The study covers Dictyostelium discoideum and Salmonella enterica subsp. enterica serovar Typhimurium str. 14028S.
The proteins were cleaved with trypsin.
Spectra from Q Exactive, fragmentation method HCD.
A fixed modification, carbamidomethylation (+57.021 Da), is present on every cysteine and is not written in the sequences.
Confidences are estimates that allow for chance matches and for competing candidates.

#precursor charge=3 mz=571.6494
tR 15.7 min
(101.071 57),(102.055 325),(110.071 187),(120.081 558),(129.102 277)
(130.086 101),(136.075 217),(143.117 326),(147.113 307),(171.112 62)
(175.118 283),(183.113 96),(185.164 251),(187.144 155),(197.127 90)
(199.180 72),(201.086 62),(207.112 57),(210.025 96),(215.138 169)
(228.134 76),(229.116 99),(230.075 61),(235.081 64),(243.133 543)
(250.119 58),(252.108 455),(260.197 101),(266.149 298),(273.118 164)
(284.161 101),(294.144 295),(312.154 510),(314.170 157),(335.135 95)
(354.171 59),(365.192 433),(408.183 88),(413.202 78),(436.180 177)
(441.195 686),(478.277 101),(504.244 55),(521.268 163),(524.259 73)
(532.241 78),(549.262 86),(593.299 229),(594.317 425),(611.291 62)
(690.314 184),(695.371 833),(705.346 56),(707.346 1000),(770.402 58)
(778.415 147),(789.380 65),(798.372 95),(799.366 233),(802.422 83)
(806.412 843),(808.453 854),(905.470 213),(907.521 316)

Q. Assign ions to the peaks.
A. y1+ +K (147.113), y2+ +L (260.197), y5+ +GNY (594.317), y6+ +T (695.371), y7+ +I (808.453), y8+ +V (907.521), b2+ +NH (252.108), b3+ +L (365.192), b4+ +L (478.277), b5+ +D (593.299), b6+ +N (707.346), b6++ (354.171), b7+ +V (806.412), b8+ +V (905.470), y1-H2O+ (129.102), y1-NH3+ (130.086), b2-NH3+ (235.081), b6-NH3+ (690.314), b7-NH3+ (789.380), a7+ (778.415), int(IT-CO) (187.144), int(IT-H2O) (197.127), int(IT) (215.138), int(LD) (229.116), int(DN) (230.075), int(TGN) (273.118), int(GNY) (335.135), int(TGNY) (436.180), immonium H (110.071), immonium Y (136.075)

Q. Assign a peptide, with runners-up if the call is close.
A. NHLLDNVVITGNYLK
Match probability: 99%
Alternatives: none in contention

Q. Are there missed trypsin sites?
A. Zero.

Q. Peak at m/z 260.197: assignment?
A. You are looking at y2+ at m/z 260.197, which corresponds to the last 2 residues (LK), charge 1+.